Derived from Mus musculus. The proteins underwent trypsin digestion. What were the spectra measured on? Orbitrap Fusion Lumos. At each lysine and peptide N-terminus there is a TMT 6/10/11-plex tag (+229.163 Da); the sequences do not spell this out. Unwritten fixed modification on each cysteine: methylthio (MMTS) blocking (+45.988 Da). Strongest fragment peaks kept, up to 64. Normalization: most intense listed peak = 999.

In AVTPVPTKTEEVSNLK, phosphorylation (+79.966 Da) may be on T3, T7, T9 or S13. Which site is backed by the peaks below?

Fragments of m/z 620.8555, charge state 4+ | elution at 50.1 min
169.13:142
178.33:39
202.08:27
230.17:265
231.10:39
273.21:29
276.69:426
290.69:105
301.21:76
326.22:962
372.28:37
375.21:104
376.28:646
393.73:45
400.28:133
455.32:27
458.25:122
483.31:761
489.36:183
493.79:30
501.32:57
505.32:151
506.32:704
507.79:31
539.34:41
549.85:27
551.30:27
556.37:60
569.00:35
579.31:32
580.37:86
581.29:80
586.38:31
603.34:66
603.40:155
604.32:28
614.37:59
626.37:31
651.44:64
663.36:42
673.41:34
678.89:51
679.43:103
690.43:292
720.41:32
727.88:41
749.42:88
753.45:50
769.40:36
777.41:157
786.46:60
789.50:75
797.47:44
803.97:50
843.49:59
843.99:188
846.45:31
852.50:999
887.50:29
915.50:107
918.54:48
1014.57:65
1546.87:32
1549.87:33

Checked against b3 at 581.29, b5 at 777.41 and y11 2+ at 852.50: T3 fits, no fit for T7. b3 at 581.29, b5 at 777.41 and y11 2+ at 852.50 will fit T3 but will not fit T9. The observation of y4 at 690.43, b5 at 777.41 and y11 2+ at 852.50 is consistent with T3 and inconsistent with S13. The position is T3, as in AVT[Phospho]PVPTKTEEVSNLK.

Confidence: 0.99
Ions assigned:
- 852.50: y11 2+
- 483.31: b3-H3PO4
- 376.28: y1
- 690.43: y4
- 230.17: cleaved tag
- 843.99: y11-NH3 2+
- 489.36: y2
- 777.41: b5
- 603.40: y3
- 400.28: b2
- 915.50: int(PTKTEE)
- 679.43: b5-H3PO4
- 749.42: a5
- 580.37: b4-H3PO4
- 581.29: b3
- 301.21: b1
- 789.50: y5
- 556.37: int(PTK)
- 786.46: int(PTKTE)
- 843.49: y11-H2O 2+
- 753.45: y9 2+
- 803.97: y10 2+
- 918.54: y6
- 797.47: b11-H3PO4 2+
- 231.10: int(TE)
- 372.28: a2
- 673.41: y4-NH3
- 586.38: y3-NH3
- 846.45: b11 2+
- 273.21: a1
- 202.08: int(SN)